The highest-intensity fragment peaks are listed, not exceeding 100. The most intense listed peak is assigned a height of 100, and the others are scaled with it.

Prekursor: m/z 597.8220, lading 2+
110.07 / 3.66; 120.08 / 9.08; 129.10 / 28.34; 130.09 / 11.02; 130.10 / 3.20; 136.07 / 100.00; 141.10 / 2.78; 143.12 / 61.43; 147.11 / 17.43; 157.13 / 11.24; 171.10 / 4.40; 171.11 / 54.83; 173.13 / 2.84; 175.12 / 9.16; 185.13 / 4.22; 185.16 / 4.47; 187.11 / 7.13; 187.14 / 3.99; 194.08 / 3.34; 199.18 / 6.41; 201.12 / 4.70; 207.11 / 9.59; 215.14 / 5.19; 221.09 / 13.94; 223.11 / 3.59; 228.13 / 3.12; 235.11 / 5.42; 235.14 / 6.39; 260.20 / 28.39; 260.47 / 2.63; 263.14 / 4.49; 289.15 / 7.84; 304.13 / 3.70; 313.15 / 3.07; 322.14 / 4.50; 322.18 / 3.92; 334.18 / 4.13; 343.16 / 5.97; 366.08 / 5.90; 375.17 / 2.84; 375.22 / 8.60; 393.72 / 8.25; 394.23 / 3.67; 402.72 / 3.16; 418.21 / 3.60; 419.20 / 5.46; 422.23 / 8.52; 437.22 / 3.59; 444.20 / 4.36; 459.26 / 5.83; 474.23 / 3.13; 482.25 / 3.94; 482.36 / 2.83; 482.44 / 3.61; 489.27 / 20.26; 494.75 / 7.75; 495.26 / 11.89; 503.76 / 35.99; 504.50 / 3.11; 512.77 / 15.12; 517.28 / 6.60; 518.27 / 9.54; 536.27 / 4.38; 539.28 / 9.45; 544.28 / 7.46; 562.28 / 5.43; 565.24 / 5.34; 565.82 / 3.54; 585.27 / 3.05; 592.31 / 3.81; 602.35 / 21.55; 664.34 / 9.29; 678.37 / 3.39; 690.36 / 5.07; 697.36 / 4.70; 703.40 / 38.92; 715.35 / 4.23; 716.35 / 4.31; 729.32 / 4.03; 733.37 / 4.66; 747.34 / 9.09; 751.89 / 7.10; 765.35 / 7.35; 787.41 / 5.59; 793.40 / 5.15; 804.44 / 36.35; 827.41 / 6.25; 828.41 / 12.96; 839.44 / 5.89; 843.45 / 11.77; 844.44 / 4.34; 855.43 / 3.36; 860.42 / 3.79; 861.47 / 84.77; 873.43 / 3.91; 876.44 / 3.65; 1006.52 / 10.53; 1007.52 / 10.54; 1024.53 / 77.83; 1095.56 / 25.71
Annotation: y1+ at 147.11, y2+ at 260.20, y3+ at 375.22, y4+ at 489.27, y5+ at 602.35, y6+ at 703.40, y7+ at 804.44, y7++ at 402.72, y8+ at 861.47, y9+ at 1024.53, y9++ at 512.77, y10+ at 1095.56, b2+ at 171.11, b3+ at 334.18, y1-H2O+ at 129.10, y1-NH3+ at 130.09, y7-H2O++ at 393.72, y8-H2O+ at 843.45, y8-NH3+ at 844.44, y8-H2O++ at 422.23, y9-H2O+ at 1006.52, y9-H2O++ at 503.76, y10-H2O++ at 539.28, b5-H2O+ at 474.23, a2+ at 143.12, internal TI-CO at 187.14, internal AY-CO at 207.11, internal TI at 215.14, internal YG at 221.09, internal IN at 228.13, internal AY at 235.11, internal YGT-H2O at 304.13, internal YGT at 322.14, internal IND at 343.16, internal TIND at 444.20, imm(Y) at 136.07, y9-H2O+ isotope at 1007.52
Sequence: VAYGTTINDIK
Match probability: 0.99
Alternatives: none found
Mods: none
Elemental formula: C53H87N13O18
Mass error: +0.2 ppm
Cleavages seen: 10 of 10
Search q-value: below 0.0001
Protein match: Carbohydrate diacid regulator (ABID13_000391, A0A3E2V2S2)
Measured neutral mass: 1193.629 Da

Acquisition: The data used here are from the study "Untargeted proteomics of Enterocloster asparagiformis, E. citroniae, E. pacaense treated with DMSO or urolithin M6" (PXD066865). Digestion of the proteins employed trypsin. The mass spectrometer used for acquisition was Orbitrap Fusion.